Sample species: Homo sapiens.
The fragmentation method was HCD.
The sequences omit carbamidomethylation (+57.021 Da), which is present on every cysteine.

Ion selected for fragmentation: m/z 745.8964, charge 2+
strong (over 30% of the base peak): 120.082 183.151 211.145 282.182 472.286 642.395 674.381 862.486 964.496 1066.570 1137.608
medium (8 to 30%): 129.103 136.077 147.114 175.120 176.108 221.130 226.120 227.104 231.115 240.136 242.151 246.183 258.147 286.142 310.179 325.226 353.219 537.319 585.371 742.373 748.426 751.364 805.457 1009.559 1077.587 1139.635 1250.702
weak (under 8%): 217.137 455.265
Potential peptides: {"(ac)-TPLAGFGYGLPISR": "90%"}
Mods: acetylation on the N-terminus | Theoretical neutral mass: 1489.7929 Da | Intensity explained: 65% | Bond coverage: 11 of 13 | From protein: [Pyruvate dehydrogenase (acetyl-transferring)] kinase isozyme 2, mitochondrial (PDK2, Q15119) | Species: Homo sapiens | Neutral mass: 1489.778 Da | Stretches of unproven order: P11-S13
Peak assignments: 120.082 = F immonium | 136.077 = Y immonium | 175.120 = y1 | 183.151 = int(PL-CO) | 211.145 = int(PL) | 242.151 = int(LAG) | 282.182 = int(PLA) | 455.265 = y4-NH3 | 472.286 = y4 | 585.371 = y5 | 642.395 = y6 | 674.381 = y13^2 | 805.457 = y7 | 862.486 = y8 | 1009.559 = y9 | 1066.570 = y10 | 1137.608 = y11 | 1250.702 = y12